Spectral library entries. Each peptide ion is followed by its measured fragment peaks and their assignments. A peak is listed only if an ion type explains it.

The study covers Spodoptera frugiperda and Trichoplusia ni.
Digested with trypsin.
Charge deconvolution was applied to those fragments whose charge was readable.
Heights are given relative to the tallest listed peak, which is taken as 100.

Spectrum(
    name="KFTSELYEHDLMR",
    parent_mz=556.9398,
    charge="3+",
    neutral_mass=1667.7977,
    masses=[671.331,1393.647,963.434,1540.712,800.371,1668.807,1292.595,1076.517,534.272,419.244,136.076,706.378,120.081,482.222,175.120,1522.701,249.124,1205.563,221.129,594.281,550.939,306.158,217.083,276.171,688.817,998.484,391.685,171.077,360.193,161.092,189.087],
    heights=[100.0,91.8,81.7,76.9,70.7,63.9,63.9,45.2,43.4,26.0,24.3,18.4,18.2,15.9,14.7,12.9,11.7,10.5,6.7,6.3,5.9,5.9,5.0,4.9,4.8,4.1,3.8,3.7,3.3,3.3,3.3],
    label=["y5","y11","y7","y12","y6","prec","y10","y8","y4","y3","Y immonium","b6","F immonium","y7++","y1","y12-H2O","int FT","y9","int FT-CO","y9-H2O++","prec-H2O+++","y2","int SE","b2","y11-NH3++","b8","y6-H2O++","int TS-H2O","b3-NH3","int TS-CO","int TS"]
)
Certainty: confident